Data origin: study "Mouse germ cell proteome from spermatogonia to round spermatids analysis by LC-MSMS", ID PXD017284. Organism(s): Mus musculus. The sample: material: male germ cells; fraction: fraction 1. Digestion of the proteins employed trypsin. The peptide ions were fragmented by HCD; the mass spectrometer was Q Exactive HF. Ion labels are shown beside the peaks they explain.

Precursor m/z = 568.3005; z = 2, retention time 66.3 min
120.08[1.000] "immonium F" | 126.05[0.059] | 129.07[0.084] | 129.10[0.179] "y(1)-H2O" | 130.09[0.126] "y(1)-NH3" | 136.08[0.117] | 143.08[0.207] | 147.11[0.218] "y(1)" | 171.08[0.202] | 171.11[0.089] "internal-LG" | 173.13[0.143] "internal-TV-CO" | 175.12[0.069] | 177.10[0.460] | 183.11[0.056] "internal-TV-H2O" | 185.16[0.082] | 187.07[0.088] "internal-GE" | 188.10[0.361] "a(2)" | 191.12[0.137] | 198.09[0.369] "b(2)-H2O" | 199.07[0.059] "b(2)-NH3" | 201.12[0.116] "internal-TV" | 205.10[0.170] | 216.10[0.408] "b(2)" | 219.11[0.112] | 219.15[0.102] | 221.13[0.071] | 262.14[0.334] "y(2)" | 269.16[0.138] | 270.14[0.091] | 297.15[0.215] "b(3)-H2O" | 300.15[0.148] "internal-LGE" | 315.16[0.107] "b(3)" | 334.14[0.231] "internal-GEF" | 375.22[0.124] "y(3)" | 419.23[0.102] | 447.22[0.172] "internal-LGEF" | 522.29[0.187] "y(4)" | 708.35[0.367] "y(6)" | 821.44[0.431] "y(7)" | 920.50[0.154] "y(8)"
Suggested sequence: NTVLGEFIDK
Certainty: 99%
Mods: none
Molecular formula: C51H82N12O17
Calculated monoisotopic mass: 1134.5921 Da
Explained intensity: 72%
Cleavages seen: 7 of 9
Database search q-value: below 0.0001
Species: Mus musculus
Measured neutral mass: 1134.586 Da
Stretches of unproven order: N1-T2, G5-E6